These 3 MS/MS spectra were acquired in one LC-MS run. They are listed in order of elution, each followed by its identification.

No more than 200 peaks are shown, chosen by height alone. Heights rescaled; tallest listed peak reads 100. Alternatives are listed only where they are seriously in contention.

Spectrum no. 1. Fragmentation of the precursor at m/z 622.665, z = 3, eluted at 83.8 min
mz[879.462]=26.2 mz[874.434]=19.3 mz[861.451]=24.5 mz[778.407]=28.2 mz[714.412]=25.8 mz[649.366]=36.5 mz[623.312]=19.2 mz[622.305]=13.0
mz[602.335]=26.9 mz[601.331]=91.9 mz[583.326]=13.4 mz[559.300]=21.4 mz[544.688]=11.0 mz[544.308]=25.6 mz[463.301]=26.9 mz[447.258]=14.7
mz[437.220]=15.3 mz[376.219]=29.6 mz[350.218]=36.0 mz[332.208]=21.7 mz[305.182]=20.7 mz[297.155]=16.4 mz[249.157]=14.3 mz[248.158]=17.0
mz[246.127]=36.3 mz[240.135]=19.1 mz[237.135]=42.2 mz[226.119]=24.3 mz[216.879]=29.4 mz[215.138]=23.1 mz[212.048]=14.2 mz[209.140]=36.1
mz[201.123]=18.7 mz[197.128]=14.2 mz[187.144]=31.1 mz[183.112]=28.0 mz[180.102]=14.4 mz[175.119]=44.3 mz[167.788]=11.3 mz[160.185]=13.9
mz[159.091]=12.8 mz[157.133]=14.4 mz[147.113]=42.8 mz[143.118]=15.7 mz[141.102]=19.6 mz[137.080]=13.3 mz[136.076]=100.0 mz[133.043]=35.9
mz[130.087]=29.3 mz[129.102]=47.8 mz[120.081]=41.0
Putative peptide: HVLLADETIC[Carbamidomethyl]IGPAASAK
Confidence: near certain, 99%
Modified residues: carbamidomethylation on C10
Fragment annotation:
* 129.10 = y1-H2O
* 130.09 = y1-NH3
* 133.04 = imm C(cam)
* 147.11 = y1
* 180.10 = y4-NH3²⁺
* 187.14 = internal-TI-CO
* 197.13 = internal-TI-H2O
* 201.12 = y2-NH3
* 209.14 = a2
* 215.14 = internal-TI
* 226.12 = internal-GPA
* 237.14 = b2
* 240.14 = internal-PAA
* 297.16 = internal-GPAA
* 305.18 = y3
* 332.21 = b3-H2O
* 350.22 = b3
* 376.22 = y4
* 447.26 = y5
* 463.30 = b4
* 544.31 = y6
* 583.33 = y7-H2O
* 601.33 = y7
* 602.34 = y7 M+1
* 649.37 = b6
* 714.41 = y8
* 778.41 = b7
* 861.45 = b8-H2O
* 874.43 = y9
* 879.46 = b8

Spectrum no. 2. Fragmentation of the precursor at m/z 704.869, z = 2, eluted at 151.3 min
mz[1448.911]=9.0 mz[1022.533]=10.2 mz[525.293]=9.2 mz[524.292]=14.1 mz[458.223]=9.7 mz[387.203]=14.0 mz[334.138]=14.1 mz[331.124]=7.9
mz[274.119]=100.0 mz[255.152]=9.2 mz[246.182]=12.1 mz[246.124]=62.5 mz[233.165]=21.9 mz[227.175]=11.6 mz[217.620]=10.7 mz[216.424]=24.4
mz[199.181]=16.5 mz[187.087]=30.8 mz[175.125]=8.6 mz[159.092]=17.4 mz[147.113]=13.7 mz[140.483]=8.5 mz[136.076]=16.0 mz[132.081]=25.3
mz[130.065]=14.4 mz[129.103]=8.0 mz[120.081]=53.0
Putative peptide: SWLLAQADFMVK
Confidence: very likely, 90%
Modified residues: none
Fragment annotation:
* 120.08 = imm F
* 129.10 = y1-H2O
* 147.11 = y1
* 159.09 = imm W
* 199.18 = internal-LL-CO
* 227.18 = internal-LL
* 246.12 = a2
* 246.18 = y2
* 274.12 = b2
* 334.14 = internal-ADF
* 387.20 = b3
* 524.29 = y4
* 525.29 = y4 M+1
* 1022.53 = y9

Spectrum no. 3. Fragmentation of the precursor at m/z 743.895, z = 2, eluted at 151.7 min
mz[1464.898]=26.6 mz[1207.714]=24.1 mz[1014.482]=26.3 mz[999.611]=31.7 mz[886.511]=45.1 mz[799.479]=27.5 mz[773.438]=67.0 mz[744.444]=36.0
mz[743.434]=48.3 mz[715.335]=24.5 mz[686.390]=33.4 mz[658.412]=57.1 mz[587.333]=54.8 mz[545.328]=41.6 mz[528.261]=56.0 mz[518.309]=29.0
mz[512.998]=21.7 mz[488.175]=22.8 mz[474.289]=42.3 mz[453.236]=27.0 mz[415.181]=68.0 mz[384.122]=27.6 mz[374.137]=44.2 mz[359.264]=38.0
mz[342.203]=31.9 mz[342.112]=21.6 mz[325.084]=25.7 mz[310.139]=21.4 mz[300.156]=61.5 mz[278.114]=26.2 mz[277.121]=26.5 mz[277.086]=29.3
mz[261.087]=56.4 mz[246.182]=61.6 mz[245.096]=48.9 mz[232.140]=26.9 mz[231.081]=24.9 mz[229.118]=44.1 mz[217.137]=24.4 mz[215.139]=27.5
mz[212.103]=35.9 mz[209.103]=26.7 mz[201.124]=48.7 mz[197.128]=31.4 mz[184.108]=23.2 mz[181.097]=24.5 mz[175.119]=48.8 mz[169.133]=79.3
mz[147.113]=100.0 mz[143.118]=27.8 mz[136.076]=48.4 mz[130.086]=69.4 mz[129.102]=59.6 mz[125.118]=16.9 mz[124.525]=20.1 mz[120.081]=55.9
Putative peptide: NPM[Oxidation]ELIDIADLVK
Confidence: near certain, 99%
Modified residues: oxidation on M3
Fragment annotation:
* 129.10 = y1-H2O
* 130.09 = y1-NH3
* 147.11 = y1
* 184.11 = a2
* 212.10 = b2
* 246.18 = y2
* 300.16 = internal-DIA
* 342.11 = b3-NH3
* 342.20 = internal-LID
* 359.26 = y3
* 374.14 = internal-PM[Oxidation]E
* 415.18 = internal-DIAD
* 474.29 = y4
* 488.18 = b4
* 545.33 = y5
* 658.41 = y6
* 715.34 = internal-PM[Oxidation]ELID
* 773.44 = y7
* 886.51 = y8
* 999.61 = y9

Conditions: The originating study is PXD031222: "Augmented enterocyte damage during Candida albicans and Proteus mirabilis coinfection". Species listed for the study: Candida albicans and Proteus mirabilis HI4320. Sample details: strain: HI4320; medium: KBM cell culture medium; treatment: none (unconditioned medium); time: 5 h. The digestion used trypsin. Recorded on Q Exactive HF.